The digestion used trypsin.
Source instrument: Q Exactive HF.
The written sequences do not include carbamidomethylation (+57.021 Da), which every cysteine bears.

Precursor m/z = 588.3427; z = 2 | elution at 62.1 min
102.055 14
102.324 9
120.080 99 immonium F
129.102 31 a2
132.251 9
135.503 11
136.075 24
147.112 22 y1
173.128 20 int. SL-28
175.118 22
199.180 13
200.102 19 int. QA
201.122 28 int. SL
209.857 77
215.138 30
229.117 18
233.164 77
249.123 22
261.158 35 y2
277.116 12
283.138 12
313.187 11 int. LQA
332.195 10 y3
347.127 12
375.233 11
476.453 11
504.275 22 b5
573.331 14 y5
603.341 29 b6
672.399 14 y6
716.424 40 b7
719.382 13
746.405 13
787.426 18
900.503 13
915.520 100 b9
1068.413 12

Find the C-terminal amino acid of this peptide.
Lysine, symbol K.

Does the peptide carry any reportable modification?
Negative.

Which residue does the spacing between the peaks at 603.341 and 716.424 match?
The difference is 113.083, which corresponds to leucine or isoleucine (L/I), residue mass 113.084.

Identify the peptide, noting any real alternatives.
GVFSLVLQANK (0.98)

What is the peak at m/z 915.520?
The ion b9 gives the peak at m/z 915.520; it corresponds to the first 9 residues (GVFSLVLQA), charge 1+.

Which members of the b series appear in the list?
b5, b6, b7 and b9.